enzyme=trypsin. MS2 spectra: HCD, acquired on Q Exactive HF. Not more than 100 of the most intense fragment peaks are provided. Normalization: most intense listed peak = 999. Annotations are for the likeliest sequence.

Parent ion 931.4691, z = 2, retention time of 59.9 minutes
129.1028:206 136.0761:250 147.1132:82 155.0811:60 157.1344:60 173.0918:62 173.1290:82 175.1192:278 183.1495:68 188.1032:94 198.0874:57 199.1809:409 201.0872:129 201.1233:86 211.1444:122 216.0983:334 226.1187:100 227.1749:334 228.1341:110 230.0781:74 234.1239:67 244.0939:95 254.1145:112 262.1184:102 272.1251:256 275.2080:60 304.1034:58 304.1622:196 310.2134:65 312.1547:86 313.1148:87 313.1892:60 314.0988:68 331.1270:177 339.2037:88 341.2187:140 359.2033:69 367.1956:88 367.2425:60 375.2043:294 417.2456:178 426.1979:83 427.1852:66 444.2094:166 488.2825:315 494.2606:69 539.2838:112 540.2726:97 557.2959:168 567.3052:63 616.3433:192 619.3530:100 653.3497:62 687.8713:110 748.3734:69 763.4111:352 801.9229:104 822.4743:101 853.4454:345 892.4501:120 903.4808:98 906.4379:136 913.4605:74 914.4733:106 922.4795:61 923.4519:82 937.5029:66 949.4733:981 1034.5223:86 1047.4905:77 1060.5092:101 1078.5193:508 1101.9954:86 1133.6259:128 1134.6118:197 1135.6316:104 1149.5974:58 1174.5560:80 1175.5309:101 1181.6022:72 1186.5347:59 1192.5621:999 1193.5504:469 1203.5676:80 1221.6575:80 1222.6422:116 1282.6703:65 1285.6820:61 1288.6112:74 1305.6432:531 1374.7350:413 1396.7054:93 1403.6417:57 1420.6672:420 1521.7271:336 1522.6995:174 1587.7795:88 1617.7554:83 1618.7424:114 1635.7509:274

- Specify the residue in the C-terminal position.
  The residue is arginine (R).

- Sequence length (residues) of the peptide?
  16 amino acid residues.

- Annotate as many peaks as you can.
  y1 (175.12) | y2 (304.16) | y3 (417.25) | y4 (488.28) | y5 (616.34) | y6 (763.41) | y7 (892.45) | y8 (949.47) | y9 (1078.52) | y10 (1192.56) | y11 (1305.64) | y12 (1420.67) | y13 (1521.73) | y14 (1635.75) | b2 (227.17) | b3 (341.22) | b5 (557.30) | b8 (913.46) | y9-H2O (1060.51) | y10-H2O (1174.56) | y10-NH3 (1175.53) | y11-NH3 (1288.61) | y12-NH3 (1403.64) | y14-H2O (1617.76) | y14-NH3 (1618.74) | b5-H2O (539.28) | b5-NH3 (540.27) | b6-NH3 (653.35) | a2 (199.18) | internal NT-CO (188.10) | internal NT-H2O (198.09) | internal NT (216.10) | internal LN (228.13) | internal NE (244.09) | internal NTD-H2O (313.11) | internal QAL (313.19) | internal NTD (331.13) | internal LNTD (444.21)

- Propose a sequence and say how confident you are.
  ILNTDLNEGEFQALER
Estimated confidence: 99%
Lower-ranked matches: none close